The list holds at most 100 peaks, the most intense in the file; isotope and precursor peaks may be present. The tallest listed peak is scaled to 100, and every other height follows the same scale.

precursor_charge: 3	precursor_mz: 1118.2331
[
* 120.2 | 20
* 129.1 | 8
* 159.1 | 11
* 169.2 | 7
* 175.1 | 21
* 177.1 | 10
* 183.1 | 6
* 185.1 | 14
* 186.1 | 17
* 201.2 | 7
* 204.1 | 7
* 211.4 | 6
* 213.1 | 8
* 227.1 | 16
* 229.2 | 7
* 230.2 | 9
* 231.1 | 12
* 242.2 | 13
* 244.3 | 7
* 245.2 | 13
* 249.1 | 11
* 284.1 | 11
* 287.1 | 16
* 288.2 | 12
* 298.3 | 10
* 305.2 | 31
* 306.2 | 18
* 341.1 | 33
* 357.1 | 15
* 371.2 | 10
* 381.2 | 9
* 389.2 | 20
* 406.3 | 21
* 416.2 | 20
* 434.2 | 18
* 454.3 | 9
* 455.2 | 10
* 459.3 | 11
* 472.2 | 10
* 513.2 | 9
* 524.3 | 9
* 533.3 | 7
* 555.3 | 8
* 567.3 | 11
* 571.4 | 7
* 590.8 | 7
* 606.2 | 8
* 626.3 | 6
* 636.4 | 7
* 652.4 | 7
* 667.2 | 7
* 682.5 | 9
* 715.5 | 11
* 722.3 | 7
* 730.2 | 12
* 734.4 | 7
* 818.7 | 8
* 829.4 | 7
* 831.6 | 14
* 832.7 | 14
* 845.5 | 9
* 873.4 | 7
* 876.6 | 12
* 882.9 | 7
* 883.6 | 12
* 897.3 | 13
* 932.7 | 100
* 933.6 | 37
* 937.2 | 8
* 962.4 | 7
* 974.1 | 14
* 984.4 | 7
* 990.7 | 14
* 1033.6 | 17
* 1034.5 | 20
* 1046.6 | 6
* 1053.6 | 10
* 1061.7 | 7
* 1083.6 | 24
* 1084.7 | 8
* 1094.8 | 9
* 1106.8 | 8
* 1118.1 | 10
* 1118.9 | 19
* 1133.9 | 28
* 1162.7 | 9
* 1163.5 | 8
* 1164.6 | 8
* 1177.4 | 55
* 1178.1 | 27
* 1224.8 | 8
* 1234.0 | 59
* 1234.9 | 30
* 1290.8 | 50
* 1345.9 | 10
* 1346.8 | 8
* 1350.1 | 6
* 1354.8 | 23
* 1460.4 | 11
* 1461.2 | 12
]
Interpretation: GAGFTPDQLLSTWDVRPFSEDSDFLVAILR (0.99)
Mass error: -0.0 ppm; Cleavages seen: 14 of 29; Protein: SAM-dependent methyltransferase (MSMEG_3430, A0QXU6); Taxon: Mycolicibacterium smegmatis; Precursor neutral mass: 3351.677 Da; Order not shown by the fragments: G1-A2, F4-T5, P6-L9, T12-D14, R16-D21, S22-D23, F24-L25
Labelled peaks: 120.2 = immonium F, 129.1 = b2, 159.1 = immonium W, 175.1 = y1, 186.1 = b3, 201.2 = y3++, 305.2 = a4, 416.2 = b5-H2O or y7++, 434.2 = b5, 454.3 = y4-H2O, 472.2 = y4, 513.2 = b6-H2O, 571.4 = y5, 831.6 = y7, 882.9 = y15++, 932.7 = y16++, 974.1 = y25+++, 1033.6 = y9, 1133.9 = y19++, 1177.4 = y20++, 1234.0 = y21++, 1460.4 = y25++

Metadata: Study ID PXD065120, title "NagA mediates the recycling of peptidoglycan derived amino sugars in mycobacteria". Derived from Mycolicibacterium smegmatis. Sample details: material: whole cells; medium: Middlebrook 7H9; time: mid-exponential phase (OD600 0.8); genotype: wild type. The protease used was trypsin. Data were collected on Orbitrap Fusion. Fragment m/z values are accurate only to about 0.5.